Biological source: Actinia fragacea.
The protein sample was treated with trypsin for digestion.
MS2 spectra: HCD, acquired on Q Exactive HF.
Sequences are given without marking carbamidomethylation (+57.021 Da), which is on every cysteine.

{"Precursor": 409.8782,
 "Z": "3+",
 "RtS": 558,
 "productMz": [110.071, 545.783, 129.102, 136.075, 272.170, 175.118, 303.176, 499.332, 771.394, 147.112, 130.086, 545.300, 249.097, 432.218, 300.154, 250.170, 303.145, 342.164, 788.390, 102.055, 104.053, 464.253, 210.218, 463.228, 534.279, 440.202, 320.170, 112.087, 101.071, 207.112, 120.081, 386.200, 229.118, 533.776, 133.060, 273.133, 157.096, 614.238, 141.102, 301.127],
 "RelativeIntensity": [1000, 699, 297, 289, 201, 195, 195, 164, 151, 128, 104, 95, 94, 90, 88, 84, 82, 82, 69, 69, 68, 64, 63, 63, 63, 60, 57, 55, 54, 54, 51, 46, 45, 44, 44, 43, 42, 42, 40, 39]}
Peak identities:
101.071	imm Q
102.055	imm E
110.071	imm H
112.087	imm R-NH3
136.075	imm Y
175.118	y1
229.118	b3++
273.133	a2
301.127	b2
303.176	y2
320.170	int YR
342.164	b5++
386.200	y6++
432.218	y3
440.202	b3-NH3
463.228	b7++
464.253	y7++
545.300	y4
545.783	y8++
771.394	y6
Possible peptides:
- HYRPEIEQR (prob. 99%)
Mods: none | Chemical formula: C53H82N18O16 | Mass error: -2.3 ppm | From protein: NADH dehydrogenase [ubiquinone] flavoprotein 1, mitochondrial (LOC116304682, A0A6P8ITQ9) | Measured neutral mass: 1226.613 Da